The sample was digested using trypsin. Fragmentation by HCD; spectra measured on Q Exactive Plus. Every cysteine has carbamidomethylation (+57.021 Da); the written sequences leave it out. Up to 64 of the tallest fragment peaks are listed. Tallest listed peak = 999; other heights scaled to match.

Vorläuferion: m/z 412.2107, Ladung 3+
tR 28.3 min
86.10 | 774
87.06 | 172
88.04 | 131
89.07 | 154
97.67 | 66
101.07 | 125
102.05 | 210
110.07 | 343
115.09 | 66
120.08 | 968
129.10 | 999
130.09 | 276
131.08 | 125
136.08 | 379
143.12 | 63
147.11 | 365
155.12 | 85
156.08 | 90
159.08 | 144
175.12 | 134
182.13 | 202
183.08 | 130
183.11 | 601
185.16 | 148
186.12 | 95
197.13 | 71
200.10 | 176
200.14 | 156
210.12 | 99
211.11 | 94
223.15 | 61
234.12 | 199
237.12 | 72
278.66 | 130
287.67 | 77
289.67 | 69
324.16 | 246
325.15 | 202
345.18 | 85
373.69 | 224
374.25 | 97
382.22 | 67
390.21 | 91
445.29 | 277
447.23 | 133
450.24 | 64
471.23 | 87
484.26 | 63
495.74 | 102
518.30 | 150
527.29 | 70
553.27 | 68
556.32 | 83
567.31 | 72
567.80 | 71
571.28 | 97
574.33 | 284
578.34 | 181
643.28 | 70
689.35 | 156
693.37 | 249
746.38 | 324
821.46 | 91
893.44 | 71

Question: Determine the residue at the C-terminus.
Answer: K, that is, lysine.

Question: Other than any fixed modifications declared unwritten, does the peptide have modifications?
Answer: No, there is none to report.

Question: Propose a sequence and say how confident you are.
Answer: QVNFGDEARAK
Estimated confidence: high, 99%

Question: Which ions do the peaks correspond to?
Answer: 87.06 is imm. N, 88.04 is imm. D, 101.07 is a1, 102.05 is imm. E, 120.08 is imm. F, 129.10 is y1-H2O, 130.09 is y1-NH3, 147.11 is y1, 200.14 is a2, 210.12 is b2-H2O, 211.11 is b2-NH3, 223.15 is y4²⁺, 278.66 is y5-H2O²⁺, 287.67 is y5²⁺, 324.16 is b3-H2O, 325.15 is b3-NH3, 345.18 is y6²⁺, 373.69 is y7²⁺, 374.25 is y3, 445.29 is y4, 447.23 is y8²⁺, 471.23 is b4-H2O, 495.74 is y9-NH3²⁺, 556.32 is y5-H2O, 574.33 is y5, 643.28 is b6-H2O, 689.35 is y6, 746.38 is y7, 893.44 is y8